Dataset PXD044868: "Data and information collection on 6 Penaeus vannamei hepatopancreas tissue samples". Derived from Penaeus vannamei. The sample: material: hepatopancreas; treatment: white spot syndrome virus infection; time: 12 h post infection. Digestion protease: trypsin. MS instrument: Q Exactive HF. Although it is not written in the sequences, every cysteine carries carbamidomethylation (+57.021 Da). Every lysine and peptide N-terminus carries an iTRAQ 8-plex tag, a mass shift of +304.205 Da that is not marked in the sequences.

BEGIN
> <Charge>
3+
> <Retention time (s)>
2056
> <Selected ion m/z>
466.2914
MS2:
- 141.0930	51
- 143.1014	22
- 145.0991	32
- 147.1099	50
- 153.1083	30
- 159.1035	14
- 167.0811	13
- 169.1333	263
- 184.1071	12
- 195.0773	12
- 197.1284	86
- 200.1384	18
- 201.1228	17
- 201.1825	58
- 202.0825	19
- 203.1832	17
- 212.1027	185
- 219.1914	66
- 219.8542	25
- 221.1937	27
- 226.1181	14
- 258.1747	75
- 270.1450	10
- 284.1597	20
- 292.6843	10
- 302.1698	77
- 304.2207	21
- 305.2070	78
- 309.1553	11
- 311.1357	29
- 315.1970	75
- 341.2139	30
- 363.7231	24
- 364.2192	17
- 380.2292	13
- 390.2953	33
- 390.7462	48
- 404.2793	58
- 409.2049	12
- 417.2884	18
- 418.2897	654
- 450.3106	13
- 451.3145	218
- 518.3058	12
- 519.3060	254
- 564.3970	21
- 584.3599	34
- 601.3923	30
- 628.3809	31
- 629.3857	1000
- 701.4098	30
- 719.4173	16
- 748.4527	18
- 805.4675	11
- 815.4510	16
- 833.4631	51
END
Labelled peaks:
* 404.28 = b1
* 451.31 = y1
* 519.31 = b2
* 564.40 = y2
* 701.41 = b4-18
* 719.42 = b4
* 748.45 = y4-17
* 805.47 = a5
* 815.45 = b5-18
* 833.46 = b5
Best hit: VDISNIK
Estimated confidence: high, 95%
Modified residues: only the fixed ones
Molecular formula: C48[13C]14H109N15[15N]2O18
Error: -1.7 ppm
Backbone bonds with an ion: 5 of 6
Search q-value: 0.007
Protein's organism: Penaeus vannamei
Order taken from the database: I3-S4